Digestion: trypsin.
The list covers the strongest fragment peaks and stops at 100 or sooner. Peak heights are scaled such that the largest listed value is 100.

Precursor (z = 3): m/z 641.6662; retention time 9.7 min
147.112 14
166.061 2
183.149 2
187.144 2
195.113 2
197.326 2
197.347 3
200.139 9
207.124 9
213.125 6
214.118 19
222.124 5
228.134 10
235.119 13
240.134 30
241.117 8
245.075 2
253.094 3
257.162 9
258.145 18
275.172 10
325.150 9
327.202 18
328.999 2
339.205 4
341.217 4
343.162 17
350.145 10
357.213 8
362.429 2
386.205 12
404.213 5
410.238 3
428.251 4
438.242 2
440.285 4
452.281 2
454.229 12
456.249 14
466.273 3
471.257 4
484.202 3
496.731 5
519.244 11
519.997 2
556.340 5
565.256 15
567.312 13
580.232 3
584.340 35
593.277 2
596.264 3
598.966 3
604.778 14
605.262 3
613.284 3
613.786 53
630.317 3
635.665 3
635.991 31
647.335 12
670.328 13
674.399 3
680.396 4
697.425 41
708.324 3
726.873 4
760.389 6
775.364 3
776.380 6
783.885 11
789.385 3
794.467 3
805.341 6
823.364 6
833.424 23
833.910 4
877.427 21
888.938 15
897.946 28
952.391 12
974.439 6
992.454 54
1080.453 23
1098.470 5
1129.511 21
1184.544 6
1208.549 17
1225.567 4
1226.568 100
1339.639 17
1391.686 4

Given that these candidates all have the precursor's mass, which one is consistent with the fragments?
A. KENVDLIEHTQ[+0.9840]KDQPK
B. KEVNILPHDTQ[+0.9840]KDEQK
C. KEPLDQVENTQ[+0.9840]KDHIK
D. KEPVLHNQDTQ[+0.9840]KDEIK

Answer: B

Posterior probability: 99%
Fragment matches: 147.112 y_1; 200.139 int NI-CO; 207.124 int PH-CO; 214.118 int VN; 228.134 int NI; 235.119 int PH; 240.134 b_2-H2O; 241.117 b_2-NH3; 245.075 int DE; 253.094 int HD; 257.162 y_2-H2O; 258.145 b_2; 275.172 y_2; 325.150 int EVN-H2O; 327.202 int VNI; 339.205 b_3-H2O; 341.217 int NIL; 343.162 int EVN; 350.145 int PHD; 357.213 b_3; 386.205 y_3-H2O; 404.213 y_3; 440.285 int VNIL; 454.229 b_4-NH3; 456.249 int EVNI; 466.273 b_8(2+); 471.257 b_4; 496.731 y_8(2+); 519.244 y_4; 565.256 y_9(2+); 567.312 b_5-NH3; 580.232 int PHDTQ[+0.9840]; 584.340 b_5; 598.966 y_15(3+); 604.778 y_10-H2O(2+); 613.786 y_10(2+); 630.317 y_5-NH3; 635.665 precursor-H2O(3+); 635.991 precursor-NH3(3+); 647.335 y_5; 670.328 y_11(2+); 680.396 b_6-NH3; 697.425 b_6; 726.873 y_12(2+); 760.389 b_13(2+); 776.380 y_6; 783.885 y_13(2+); 794.467 b_7; 833.424 y_14(2+); 877.427 y_7; 888.938 b_15(2+); 897.946 y_15(2+); 974.439 y_8-H2O; 992.454 y_8; 1129.511 y_9; 1208.549 y_10-H2O; 1226.568 y_10; 1339.639 y_11